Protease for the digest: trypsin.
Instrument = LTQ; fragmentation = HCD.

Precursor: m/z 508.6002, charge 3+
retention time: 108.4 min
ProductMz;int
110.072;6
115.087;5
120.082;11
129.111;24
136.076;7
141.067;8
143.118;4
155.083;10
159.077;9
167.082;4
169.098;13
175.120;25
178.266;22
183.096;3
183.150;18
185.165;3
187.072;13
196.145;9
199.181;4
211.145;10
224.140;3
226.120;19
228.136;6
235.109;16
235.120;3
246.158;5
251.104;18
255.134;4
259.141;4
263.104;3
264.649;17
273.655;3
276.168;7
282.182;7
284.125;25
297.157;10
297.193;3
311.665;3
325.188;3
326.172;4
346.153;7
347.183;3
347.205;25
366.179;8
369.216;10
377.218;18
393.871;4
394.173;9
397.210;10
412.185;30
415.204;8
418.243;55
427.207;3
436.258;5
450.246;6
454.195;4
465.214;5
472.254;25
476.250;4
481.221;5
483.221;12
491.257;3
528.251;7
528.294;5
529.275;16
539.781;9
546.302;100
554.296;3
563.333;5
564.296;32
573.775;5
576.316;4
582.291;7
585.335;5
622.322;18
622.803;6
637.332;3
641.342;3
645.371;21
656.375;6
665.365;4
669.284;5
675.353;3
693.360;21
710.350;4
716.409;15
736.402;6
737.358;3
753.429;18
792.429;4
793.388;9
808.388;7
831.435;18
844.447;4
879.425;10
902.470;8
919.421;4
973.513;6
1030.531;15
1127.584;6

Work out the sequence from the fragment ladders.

For the precursor at m/z 508.6002 in charge state 3+, the neutral mass is 1522.779 Da.

y ions: C-terminus first, starting mass water plus a proton (19.018):
y1 175.120: +156.102 = R
y2 276.168: +101.048 = T
y3 347.205: +71.037 = A
y4 418.243: +71.038 = A
y5 546.302: +128.059 = Q
y6 645.371: +99.069 = V
y7 716.409: +71.038 = A
y8 831.435: +115.026 = D
y9 902.470: +71.035 = A
y10 973.513: +71.043 = A
y11 1030.531: +57.018 = G
y12 1127.584: +97.053 = P
Last y ion to MH+: 396.20 = a gap of unknown composition

b ions in order from the N-terminus, measured from a proton (1.007):
b 187.072: +186.065 = perhaps W, or A + D, or E + G (order unknown)
b 284.125: +97.053 = P
b 397.210: +113.085 = L/I
b 622.322: +225.112 = perhaps P + Q (order unknown)
b 693.360: +71.038 = A
b 808.388: +115.028 = D
b 879.425: +71.037 = A

That gives [186.065]PLPGAADAVQAATR; these steps do not settle the rest. Any L could be I.

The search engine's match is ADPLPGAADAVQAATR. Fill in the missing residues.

AD accounts for the 186.065 gap (calc. 186.064).
Peptide mass: 1522.774 Da (calculated).

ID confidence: 99%
Assignments:
y1: 175.12
y2: 276.17
y3: 347.21
y4: 418.24
y5: 546.30
y5^2+: 273.66
y6: 645.37
y7: 716.41
y8: 831.44
y9: 902.47
y10: 973.51
y11: 1030.53
y12: 1127.58
y12^2+: 564.30
b2: 187.07
b3: 284.13
b4: 397.21
b7: 622.32
b8: 693.36
b9: 808.39
b10: 879.43
y2-NH3: 259.14
y5-H2O: 528.29
y5-NH3: 529.28
y5-H2O^2+: 264.65
b5-H2O: 476.25
b8-H2O: 675.35
a2: 159.08
a4: 369.22
a8: 665.37
int(PG): 155.08
int(PL-CO): 183.15
int(PL): 211.15
int(PGA): 226.12
int(VQ): 228.14
int(PGAA): 297.16
int(DPL): 326.17
int(PGAAD): 412.19
int(PLPGA): 436.26
int(PGAADA): 483.22